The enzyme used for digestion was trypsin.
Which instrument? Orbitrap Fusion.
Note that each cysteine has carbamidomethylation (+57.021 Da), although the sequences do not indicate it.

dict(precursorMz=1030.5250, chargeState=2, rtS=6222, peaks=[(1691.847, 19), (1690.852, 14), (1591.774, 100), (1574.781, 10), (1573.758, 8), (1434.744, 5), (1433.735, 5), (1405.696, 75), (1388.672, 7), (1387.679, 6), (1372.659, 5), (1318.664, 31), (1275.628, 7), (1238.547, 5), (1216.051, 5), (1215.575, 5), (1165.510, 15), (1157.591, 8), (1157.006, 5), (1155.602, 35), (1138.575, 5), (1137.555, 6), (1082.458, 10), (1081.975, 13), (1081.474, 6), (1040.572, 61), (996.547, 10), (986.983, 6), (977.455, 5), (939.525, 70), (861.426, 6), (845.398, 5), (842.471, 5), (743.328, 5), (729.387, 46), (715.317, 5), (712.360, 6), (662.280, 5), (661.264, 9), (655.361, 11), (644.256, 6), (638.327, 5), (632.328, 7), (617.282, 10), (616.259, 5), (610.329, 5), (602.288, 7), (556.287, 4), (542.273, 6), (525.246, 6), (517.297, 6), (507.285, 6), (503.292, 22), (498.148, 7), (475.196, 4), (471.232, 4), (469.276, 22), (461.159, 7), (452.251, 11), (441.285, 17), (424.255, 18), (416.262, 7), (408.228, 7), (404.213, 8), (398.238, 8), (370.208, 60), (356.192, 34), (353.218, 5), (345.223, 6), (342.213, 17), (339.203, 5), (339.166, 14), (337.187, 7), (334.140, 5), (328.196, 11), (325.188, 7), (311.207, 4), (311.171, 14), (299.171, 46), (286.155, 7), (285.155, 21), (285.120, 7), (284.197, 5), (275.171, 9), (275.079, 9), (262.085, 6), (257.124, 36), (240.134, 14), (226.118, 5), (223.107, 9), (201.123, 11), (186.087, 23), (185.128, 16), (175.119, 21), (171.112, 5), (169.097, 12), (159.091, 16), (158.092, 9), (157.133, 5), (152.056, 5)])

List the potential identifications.
IANAVWSYDTPLPESAGIR (confidence 0.99)

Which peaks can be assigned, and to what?
175.119: y1, 345.223: y3, 416.262: y4, 503.292: y5, 729.387: y7, 842.471: y8, 939.525: y9, 1040.572: y10, 1155.602: y11, 1318.664: y12, 1405.696: y13, 1591.774: y14, 1690.852: y15, 185.128: b2, 299.171: b3, 370.208: b4, 469.276: b5, 655.361: b6, 158.092: y1-NH3, 328.196: y3-NH3, 712.360: y7-NH3, 1138.575: y11-NH3, 1387.679: y13-H2O, 1388.672: y13-NH3, 1573.758: y14-H2O, 452.251: b5-NH3, 638.327: b6-NH3, 157.133: a2, 342.213: a4, 441.285: a5, 171.112: internal AV, 186.087: internal AN, 257.124: internal ANA, 285.155: internal NAV, 286.155: internal VW, 356.192: internal ANAV, 471.232: internal NAVW, 159.091: imm. W, 1691.847: y15+i

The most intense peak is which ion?
The signal at m/z 1591.774 corresponds to y14, namely the last 14 residues (WSYDTPLPESAGIR), charge 1+.

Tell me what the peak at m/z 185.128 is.
That's b2 at m/z 185.128, in other words the first 2 residues (IA), charge 1+.